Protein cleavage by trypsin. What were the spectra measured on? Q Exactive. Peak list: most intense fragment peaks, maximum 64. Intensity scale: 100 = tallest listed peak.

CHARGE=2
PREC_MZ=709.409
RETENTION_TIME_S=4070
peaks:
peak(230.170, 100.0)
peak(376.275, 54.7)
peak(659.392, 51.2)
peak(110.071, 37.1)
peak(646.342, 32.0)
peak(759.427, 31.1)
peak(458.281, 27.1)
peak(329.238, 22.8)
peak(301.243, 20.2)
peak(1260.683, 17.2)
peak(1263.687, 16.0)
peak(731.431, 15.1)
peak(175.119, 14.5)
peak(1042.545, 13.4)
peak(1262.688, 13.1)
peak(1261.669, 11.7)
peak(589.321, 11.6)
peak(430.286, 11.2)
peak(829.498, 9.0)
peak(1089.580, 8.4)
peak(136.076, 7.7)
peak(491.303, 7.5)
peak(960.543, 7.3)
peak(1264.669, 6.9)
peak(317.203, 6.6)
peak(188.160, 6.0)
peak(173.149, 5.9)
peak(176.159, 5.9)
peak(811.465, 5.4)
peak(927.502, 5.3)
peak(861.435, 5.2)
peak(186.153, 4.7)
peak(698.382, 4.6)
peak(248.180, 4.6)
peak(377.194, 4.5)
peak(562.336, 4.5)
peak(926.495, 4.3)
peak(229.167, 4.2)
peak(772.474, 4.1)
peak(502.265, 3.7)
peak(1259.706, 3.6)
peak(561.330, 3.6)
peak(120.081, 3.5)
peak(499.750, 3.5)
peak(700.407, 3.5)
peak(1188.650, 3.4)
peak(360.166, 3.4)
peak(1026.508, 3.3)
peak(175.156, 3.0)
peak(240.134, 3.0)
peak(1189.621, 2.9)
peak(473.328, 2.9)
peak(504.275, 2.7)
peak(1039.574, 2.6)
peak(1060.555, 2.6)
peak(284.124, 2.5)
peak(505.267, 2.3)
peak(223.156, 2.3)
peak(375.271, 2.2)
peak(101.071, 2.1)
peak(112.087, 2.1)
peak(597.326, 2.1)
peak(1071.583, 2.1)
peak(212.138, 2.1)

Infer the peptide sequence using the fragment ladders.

The precursor sits at m/z 709.409 with charge 2+, so the neutral mass is 1416.803 Da.

y series, read from the C-terminus, beginning at water plus a proton (19.018):
y1 376.275: +357.257 = K(+229.16)
y2 491.303: +115.028 = D
y3 562.336: +71.033 = A
y4 659.392: +97.056 = P
y5 772.474: +113.082 = L/I
y6 829.498: +57.024 = G
y7 960.543: +131.045 = M
y8 1089.580: +129.037 = E
Difference between MH+ and the last y ion: 328.23 = V with the terminal +229.16

The b series goes from the N-terminus, and its starting value is a proton (1.007):
b1 329.238: +328.231 = V with the terminal +229.16
b2 458.281: +129.043 = E
b3 589.321: +131.040 = M
b4 646.342: +57.021 = G
b5 759.427: +113.085 = L/I
b 1042.545: +283.118 = possibly P + W
Gap between the last b ion and the whole peptide (MH+, less water): 357.26 = K(+229.16)

The match is [+229.1629]-VEMGLPADK[+229.1629] (calculated mass 1416.805 Da). The masses do not tell L from I, so that choice is not read from the ladders.

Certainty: secure, 99%
Annotated peaks:
m/z 376.275: y1
m/z 491.303: y2
m/z 562.336: y3
m/z 659.392: y4
m/z 772.474: y5
m/z 829.498: y6
m/z 960.543: y7
m/z 1089.580: y8
m/z 329.238: b1
m/z 458.281: b2
m/z 589.321: b3
m/z 646.342: b4
m/z 759.427: b5
m/z 1042.545: b8
m/z 301.243: a1
m/z 430.286: a2
m/z 561.330: a3
m/z 731.431: a5
m/z 700.407: precursor-H2O^2+
m/z 284.124: int PAD
m/z 230.170: cleaved tag